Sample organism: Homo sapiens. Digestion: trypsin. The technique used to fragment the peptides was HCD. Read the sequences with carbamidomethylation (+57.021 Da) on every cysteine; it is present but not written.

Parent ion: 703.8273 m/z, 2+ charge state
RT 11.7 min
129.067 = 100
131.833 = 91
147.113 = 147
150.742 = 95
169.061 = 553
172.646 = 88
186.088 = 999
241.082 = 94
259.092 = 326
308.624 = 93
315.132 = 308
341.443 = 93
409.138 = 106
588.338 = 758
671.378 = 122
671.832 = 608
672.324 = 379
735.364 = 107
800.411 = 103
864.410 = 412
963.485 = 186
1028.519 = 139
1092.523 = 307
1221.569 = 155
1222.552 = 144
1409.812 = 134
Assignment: GQEEVEM(ox)PSKEK
Estimated probability: 99%
Modified residues: oxidation on M7
Calculated mass: 1405.6395 Da
Precursor mass error: +0.4 ppm
Intensity explained: 76%
Backbone bonds with an ion: 7 of 11
Source protein: Protein RRP5 homolog (PDCD11, Q14690)
Residues: 1446-1457
Observed mass: 1405.640 Da
Order not shown by the fragments: G1-Q2, P8-E11
Marked peaks: 186.088 b2, 588.338 y5, 671.832 prec-64^2+, 169.061 b2-17, 864.410 y7, 259.092 int(EE), 315.132 b3, 1092.523 y9, 963.485 y8, 1221.569 y10, 147.113 y1, 671.378 y6-64, 735.364 y6, 241.082 int(EE-18)